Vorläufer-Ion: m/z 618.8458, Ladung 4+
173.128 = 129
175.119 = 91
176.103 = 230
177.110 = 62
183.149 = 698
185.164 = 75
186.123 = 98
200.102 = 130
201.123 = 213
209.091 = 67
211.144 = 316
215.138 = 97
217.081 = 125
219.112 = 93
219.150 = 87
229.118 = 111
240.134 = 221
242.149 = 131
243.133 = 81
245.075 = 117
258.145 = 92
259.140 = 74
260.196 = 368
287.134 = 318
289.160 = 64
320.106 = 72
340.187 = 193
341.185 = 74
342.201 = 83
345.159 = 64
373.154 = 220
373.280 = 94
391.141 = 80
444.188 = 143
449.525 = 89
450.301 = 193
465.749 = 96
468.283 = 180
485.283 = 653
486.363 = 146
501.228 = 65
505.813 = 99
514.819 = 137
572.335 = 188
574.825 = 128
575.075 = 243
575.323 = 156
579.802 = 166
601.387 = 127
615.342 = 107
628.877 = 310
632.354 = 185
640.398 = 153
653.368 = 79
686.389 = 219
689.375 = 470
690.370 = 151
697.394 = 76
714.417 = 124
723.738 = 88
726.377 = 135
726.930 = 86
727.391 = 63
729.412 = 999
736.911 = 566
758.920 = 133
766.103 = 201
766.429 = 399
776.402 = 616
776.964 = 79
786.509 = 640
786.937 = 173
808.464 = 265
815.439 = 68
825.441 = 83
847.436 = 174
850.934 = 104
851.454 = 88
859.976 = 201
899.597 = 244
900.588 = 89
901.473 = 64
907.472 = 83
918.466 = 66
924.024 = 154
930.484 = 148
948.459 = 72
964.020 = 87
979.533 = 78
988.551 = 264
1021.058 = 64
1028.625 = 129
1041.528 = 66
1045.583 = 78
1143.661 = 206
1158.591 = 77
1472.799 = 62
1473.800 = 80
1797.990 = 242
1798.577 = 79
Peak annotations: 260.196 y2 | 373.280 y3 | 486.363 y4 | 601.387 y5 | 786.509 y7 | 899.597 y8 | 450.301 y8^2 | 1028.625 y9 | 514.819 y9^2 | 1143.661 y10 | 572.335 y10^2 | 628.877 y11^2 | 686.389 y12^2 | 1472.799 y13 | 736.911 y13^2 | 859.976 y15^2 | 924.024 y16^2 | 988.551 y17^2 | 729.412 y19^3 | 287.134 b3 | 901.473 b8 | 505.813 y9-18^2 | 851.454 y15-17^2 | 979.533 y17-18^2 | 1041.528 b19-18^2 | 259.140 a3 | 340.187 PIE internal | 342.201 DLL internal | 468.283 PIEK internal | 714.417 PIEKFV internal | 1473.800 y13+i
Peptide matches: {"SAQPIEKFVTDIDELGKDLLLK": "99%"}
PTMs: none; Elemental formula: C112H186N26O36; Mass error: +0.7 ppm; Matched intensity: 39%; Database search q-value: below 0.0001; From protein: Cyclin-dependent kinase 6 (CDK6, Q00534); Protein positions: 258-279; Residues whose order the peaks leave open: S1-Q3, P4-I5, G16-K17, L21-K22

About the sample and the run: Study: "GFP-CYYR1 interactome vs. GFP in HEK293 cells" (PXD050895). The analysed material came from Homo sapiens. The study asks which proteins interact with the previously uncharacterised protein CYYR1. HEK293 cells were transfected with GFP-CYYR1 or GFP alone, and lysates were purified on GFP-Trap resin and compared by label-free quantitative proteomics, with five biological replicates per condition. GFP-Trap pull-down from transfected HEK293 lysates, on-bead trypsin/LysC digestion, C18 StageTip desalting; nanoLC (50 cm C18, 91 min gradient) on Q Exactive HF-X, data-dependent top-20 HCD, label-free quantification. Conditions of this sample: strain: HEK293; material: cell lysate; extract: GFP-Trap affinity pull-down. Peptides were generated by digestion with trypsin. Which instrument and fragmentation? Q Exactive HF-X and HCD.